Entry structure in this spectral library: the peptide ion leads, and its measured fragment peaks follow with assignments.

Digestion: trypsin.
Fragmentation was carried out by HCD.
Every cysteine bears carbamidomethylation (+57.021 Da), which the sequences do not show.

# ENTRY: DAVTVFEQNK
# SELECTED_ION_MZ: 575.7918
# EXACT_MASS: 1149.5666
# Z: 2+
Ion m/z	Abund	assignment
84.045	0.230	immonium E-H2O
84.082	0.280	immonium K-NH3
86.097	0.820
101.072	0.188	immonium Q
102.056	0.110	immonium E
110.072	0.121
120.081	1.000	immonium F
129.103	0.348	y1-H2O
130.087	0.208	y1-NH3
136.076	0.473
143.118	0.062
147.113	0.395	y1
159.077	0.324	a2
159.092	0.367
171.077	0.073
171.149	0.116
173.093	0.084
173.129	0.178
175.120	0.077
181.097	0.127
183.113	0.093
187.072	0.498	b2
197.129	0.060
198.087	0.102
199.181	0.114
201.124	0.201
209.092	0.110
216.098	0.069
217.134	0.095
218.151	0.066
231.113	0.094
244.166	0.059
245.131	0.069
249.124	0.192
258.145	0.061	a3
261.157	0.190	y2
276.168	0.071
277.120	0.101
286.139	0.113	b3
289.187	0.104
297.155	0.073
301.186	0.102
369.177	0.206	b4-H2O
371.204	0.068	y3-H2O
372.188	0.104	y3-NH3
373.210	0.138
374.206	0.066
387.191	0.080	b4
389.213	0.084	y3
461.218	0.092
518.258	0.091	y4
565.805	0.073
566.309	0.083
647.377	0.103
648.375	0.107
661.336	0.079
665.326	0.299	y5
764.395	0.150	y6
776.359	0.097
834.457	0.095
865.444	0.308	y7
867.412	0.091
907.432	0.062
923.420	0.094
Chance of being right: 99%

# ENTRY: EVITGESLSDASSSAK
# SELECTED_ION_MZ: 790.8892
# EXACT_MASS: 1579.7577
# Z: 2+
Ion m/z	Abund	assignment
129.103	0.142	y1-H2O
130.086	0.079	y1-NH3
136.076	0.149
147.113	0.091	y1
159.077	0.077	int. TG
173.129	0.735
175.120	0.079
183.113	0.190
185.165	0.063
187.145	0.143	int. IT-CO
193.098	0.069
197.129	0.063	int. IT-H2O
201.124	1.000	a2
201.141	0.086
211.108	0.149	b2-H2O
215.140	0.238	int. IT
229.118	0.805	b2
244.167	0.068
254.152	0.067
288.120	0.150	int. TGE
294.182	0.105
296.197	0.071
297.121	0.124
304.164	0.061
305.183	0.096	y3
312.156	0.072
319.163	0.065
324.192	0.091	b3-H2O
356.111	0.080
369.176	0.060
375.155	0.069
382.210	0.062
390.213	0.106
392.215	0.131	y4
407.231	0.101
410.204	0.100
423.222	0.095
425.241	0.209	b4-H2O
479.247	0.192	y5
522.291	0.156
550.284	0.252	y6
599.181	0.066
637.330	0.088
645.472	0.071
654.543	0.062
665.311	0.235	y7
686.797	0.070
752.340	0.479	y8
754.357	0.070
865.432	0.261	y9
866.413	0.080
919.444	0.142
952.458	0.532	y10
1006.479	0.297
1055.494	0.145
1081.501	0.150	y11
1124.473	0.182
1138.527	0.565	y12
1233.575	0.099
1239.566	0.674	y13
1253.528	0.152
1352.674	0.194
1364.545	0.106
1382.568	0.250
Chance of being right: 99%

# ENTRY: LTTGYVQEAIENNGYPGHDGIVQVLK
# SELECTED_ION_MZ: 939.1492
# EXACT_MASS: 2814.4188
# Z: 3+
Ion m/z	Abund	assignment
197.129	0.118	b2-H2O
211.144	0.112
215.140	0.183	b2
221.093	0.081
228.135	0.202
258.109	0.093
260.197	0.162	y2
298.177	0.111	b3-H2O
307.142	0.130
322.140	0.249	int. TGY
329.150	0.110
341.147	0.077
355.198	0.082	b4-H2O
357.178	0.086	int. VQE
395.193	0.091
405.177	0.089
407.168	0.081	int. PGHD
423.188	0.102	int. TTGY
428.215	0.081	int. VQEA
475.234	0.399
487.325	0.099	y4
504.246	0.097
508.280	0.151	a5
514.266	0.178
518.265	0.112	b5-H2O
536.273	0.112	b5
577.270	0.122	int. PGHDGI
581.834	0.221	y11++
586.390	0.129	y5
589.277	0.237
617.328	0.096	b6-H2O
676.341	0.146
704.297	0.181
756.498	0.168	y7
804.408	0.136
806.421	0.104
817.389	0.265
870.439	0.089	y16++
871.522	0.102	y8
903.470	0.171
926.986	0.088	y17++
927.483	0.126	y17++ iso1
930.471	0.140
962.508	0.123	y18++
963.001	0.192
1014.410	0.116
1016.579	0.208
1027.041	0.128
1027.525	0.991
1082.537	0.161	y20-NH3++
1091.044	0.103	y20++
1098.566	0.282
1140.585	0.119	y21++
1141.580	0.119
1162.660	1.000	y11
1227.586	0.107
1260.492	0.097
1382.737	0.149	y13
1386.524	0.168
1404.541	0.200
1611.836	0.086
1739.868	0.091	y16
1790.704	0.087
1791.680	0.076
Chance of being right: 99%

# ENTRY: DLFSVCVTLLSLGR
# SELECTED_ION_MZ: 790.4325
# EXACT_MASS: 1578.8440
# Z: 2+
Ion m/z	Abund	assignment
110.071	0.112
120.073	0.043
120.081	0.677	immonium F
129.102	0.063
131.118	0.113
133.043	0.050	immonium C(cam)
136.076	0.114
147.113	0.081
159.113	0.051	int. SV-CO
173.129	0.062
175.119	0.093	y1
183.113	0.058
187.108	0.046	int. SV
201.124	0.604	a2
201.142	0.050
207.113	0.039	int. FS-CO
215.139	0.058	int. TL
217.097	0.076	int. FS-H2O
225.124	0.068
229.119	0.556	b2
232.112	0.054	int. VC-CO
232.141	0.084	y2
235.108	0.120	int. FS
242.150	0.165
246.181	0.053
260.108	0.052	int. VC
316.164	0.082
326.173	0.039
331.166	0.046
345.224	0.083	y3
347.136	0.048	int. SVC
358.177	0.054	b3-H2O
361.152	0.060	int. CVT
376.188	0.182	b3
397.206	0.043
432.256	0.302	y4
445.208	0.312	b4-H2O
456.227	0.042
463.219	0.086	b4
511.215	0.039
516.286	0.061
528.245	0.043
544.279	0.078	b5-H2O
545.342	0.207	y5
658.422	0.141	y6
659.368	0.044
750.334	0.063
759.472	0.428	y7
761.486	0.050
768.359	0.040
773.417	0.158
858.544	0.261	y8
872.487	0.077
986.525	0.115
987.541	0.044
1009.492	0.043
1018.572	1.000	y9
1100.608	0.048	y10-NH3
1117.641	0.270	y10
1204.670	0.429	y11
1256.618	0.045
1351.732	0.083	y12
1363.759	0.053
1549.839	0.039
Chance of being right: 99%

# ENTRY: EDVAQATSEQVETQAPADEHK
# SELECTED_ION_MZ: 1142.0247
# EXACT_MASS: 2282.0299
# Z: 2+
Ion m/z	Abund	assignment
162.996	0.038
193.151	0.046
194.480	0.046
200.103	0.093	int. AQ
211.165	0.044
217.082	0.064	a2
244.167	0.067
245.077	0.162	b2
249.100	0.060
284.172	0.161	y2
298.140	0.099
299.175	0.079
316.226	0.060
325.341	0.051
326.136	0.217	b3-H2O
329.060	0.061
344.146	0.253	b3
353.335	0.069
387.191	0.077
395.206	0.072	y3-H2O
397.175	0.075	b4-H2O
413.215	0.137	y3
414.203	0.086
415.178	0.138	b4
513.421	0.074
528.245	0.123	y4
550.228	0.163	int. PADEH
614.272	0.072	b6
640.283	0.067
678.318	0.095	y6-H2O
696.333	1.000	y6
767.370	0.375	y7
815.406	0.093
878.398	0.104	y8-NH3
895.418	0.125	y8
978.471	0.074	y9-H2O
992.876	0.076
996.475	0.281	y9
1084.481	0.104
1084.998	0.111
1107.508	0.116	y10-H2O
1125.506	0.306	y10
1224.585	0.172	y11
1352.651	0.116	y12
1436.691	0.107
1467.787	0.091
1481.679	0.196	y13
1568.712	0.352	y14
1652.762	0.115	y15-NH3
1669.777	0.263	y15
1740.795	0.182	y16
1741.801	0.251	y16 iso1
2029.612	0.084
Chance of being right: 99%